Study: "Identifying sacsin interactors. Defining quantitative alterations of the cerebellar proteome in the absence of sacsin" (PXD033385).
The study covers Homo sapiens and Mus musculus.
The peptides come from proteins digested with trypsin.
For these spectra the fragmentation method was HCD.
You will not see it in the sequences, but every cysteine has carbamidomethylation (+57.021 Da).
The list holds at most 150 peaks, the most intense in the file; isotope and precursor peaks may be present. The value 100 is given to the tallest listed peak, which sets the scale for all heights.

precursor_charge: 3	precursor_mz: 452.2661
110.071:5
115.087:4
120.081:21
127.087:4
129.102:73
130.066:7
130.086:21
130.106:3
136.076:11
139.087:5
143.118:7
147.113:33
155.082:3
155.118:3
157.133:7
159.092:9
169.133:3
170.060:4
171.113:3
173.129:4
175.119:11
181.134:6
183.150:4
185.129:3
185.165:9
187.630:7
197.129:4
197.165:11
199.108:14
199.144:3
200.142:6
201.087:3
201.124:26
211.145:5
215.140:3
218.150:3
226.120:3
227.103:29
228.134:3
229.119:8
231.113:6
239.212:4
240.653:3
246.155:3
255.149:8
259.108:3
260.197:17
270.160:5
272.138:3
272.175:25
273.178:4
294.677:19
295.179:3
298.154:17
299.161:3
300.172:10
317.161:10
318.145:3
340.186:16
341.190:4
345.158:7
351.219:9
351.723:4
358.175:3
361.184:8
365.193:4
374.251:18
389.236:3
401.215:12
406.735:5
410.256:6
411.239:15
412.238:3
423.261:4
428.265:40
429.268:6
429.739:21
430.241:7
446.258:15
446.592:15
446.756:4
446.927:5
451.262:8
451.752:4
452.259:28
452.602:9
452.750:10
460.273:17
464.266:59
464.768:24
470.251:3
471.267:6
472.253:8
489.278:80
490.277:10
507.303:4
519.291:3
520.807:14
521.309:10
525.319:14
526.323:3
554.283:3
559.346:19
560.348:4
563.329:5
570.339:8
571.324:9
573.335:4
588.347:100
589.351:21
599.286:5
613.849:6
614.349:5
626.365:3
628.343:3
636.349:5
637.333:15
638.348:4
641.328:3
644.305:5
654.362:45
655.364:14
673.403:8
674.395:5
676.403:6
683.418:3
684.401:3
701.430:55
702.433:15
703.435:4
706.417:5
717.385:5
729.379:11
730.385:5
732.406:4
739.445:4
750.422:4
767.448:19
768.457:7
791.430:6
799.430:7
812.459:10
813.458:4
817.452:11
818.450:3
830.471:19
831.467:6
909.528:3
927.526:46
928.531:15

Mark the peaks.
147.11 = y1, 218.15 = y2, 374.25 = y3, 187.63 = y3^2+, 489.28 = y4, 588.35 = y5, 294.68 = y5^2+, 701.43 = y6, 351.22 = y6^2+, 830.47 = y7, 927.53 = y8, 464.27 = y8^2+, 520.81 = y9^2+, 613.85 = y10^2+, 428.27 = b3, 525.32 = b4, 654.36 = b5, 767.45 = b6, 129.10 = y1-H2O, 130.09 = y1-NH3, 201.12 = y2-NH3, 471.27 = y4-H2O, 472.25 = y4-NH3, 570.34 = y5-H2O, 571.32 = y5-NH3, 683.42 = y6-H2O, 684.40 = y6-NH3, 812.46 = y7-H2O, 406.74 = y7-H2O^2+, 298.15 = b2-NH3, 410.26 = b3-H2O, 411.24 = b3-NH3, 507.30 = b4-H2O, 636.35 = b5-H2O, 637.33 = b5-NH3, 750.42 = b6-NH3, 626.37 = a5, 446.26 = prec-H2O^3+, 446.59 = prec-NH3^3+, 183.15 = internal-LP-CO, 199.11 = internal-PE-CO, 211.15 = internal-LP, 227.10 = internal-PE, 272.18 = internal-WL-CO, 300.17 = internal-WL, 340.19 = internal-LPE, 554.28 = internal-PELVD, 159.09 = immonium W, 130.11 = y1-H2O isotope, 273.18 = internal-WL-CO isotope, 295.18 = y5^2+ isotope, 341.19 = internal-LPE isotope, 351.72 = y6^2+ isotope, 412.24 = b3-NH3 isotope, 429.27 = b3 isotope, 446.93 = prec-NH3^3+ isotope, 464.77 = y8^2+ isotope, 490.28 = y4 isotope, 521.31 = y9^2+ isotope, 526.32 = b4 isotope, 589.35 = y5 isotope, 614.35 = y10^2+ isotope, 655.36 = b5 isotope, 702.43 = y6 isotope, 703.44 = y6 2nd isotope, 768.46 = b6 isotope, 813.46 = y7-H2O isotope, 831.47 = y7 isotope, 928.53 = y8 isotope

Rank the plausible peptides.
{"KWLPELVDRAK": 0.99}

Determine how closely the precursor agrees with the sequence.
With a calculated m/z of 452.2662, the error comes to -0.3 ppm.